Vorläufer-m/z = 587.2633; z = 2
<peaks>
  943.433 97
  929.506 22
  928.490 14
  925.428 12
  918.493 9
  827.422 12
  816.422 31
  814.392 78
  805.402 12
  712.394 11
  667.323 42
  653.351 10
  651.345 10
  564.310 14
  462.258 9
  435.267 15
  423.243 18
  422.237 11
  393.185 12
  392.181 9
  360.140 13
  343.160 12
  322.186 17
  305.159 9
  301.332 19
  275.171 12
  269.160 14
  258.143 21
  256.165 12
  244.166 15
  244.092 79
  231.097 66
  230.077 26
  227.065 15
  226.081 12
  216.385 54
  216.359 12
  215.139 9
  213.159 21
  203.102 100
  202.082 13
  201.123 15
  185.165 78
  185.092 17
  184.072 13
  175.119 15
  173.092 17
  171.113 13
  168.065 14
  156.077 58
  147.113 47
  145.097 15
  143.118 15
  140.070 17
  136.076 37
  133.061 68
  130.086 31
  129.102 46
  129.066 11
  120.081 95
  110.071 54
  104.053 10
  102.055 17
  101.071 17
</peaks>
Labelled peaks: 175.119 y1 +R; 322.186 y2 +F; 435.267 y3 +I; 564.310 y4 +E; 667.323 y5 +C; 814.392 y6 +F; 943.433 y7 +E; 231.097 b2 +TE; 360.140 b3 +E; 305.159 y2-NH3; 925.428 y7-H2O; 203.102 a2; 102.055 immonium E; 120.081 immonium F
Candidate: TEEFCEIFR 0.99
Formula: C52H76N12O17S
Monoisotopic mass: 1172.5172 Da
Error: -4.4 ppm
Matched intensity: 34%
Cleavages seen: 7 of 8
Protein: CaM kinase-like vesicle-associated protein (Camkv, Q3UHL1)
Position in protein: 32-40
Species: Mus musculus

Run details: The sample comes from Mus musculus. Conditions of this sample: strain: C57BL/10J; extract: SDS lysate, MED FASP LysC and trypsin digest. Digest: trypsin. Recorded with HCD fragmentation (instrument: Q Exactive HF).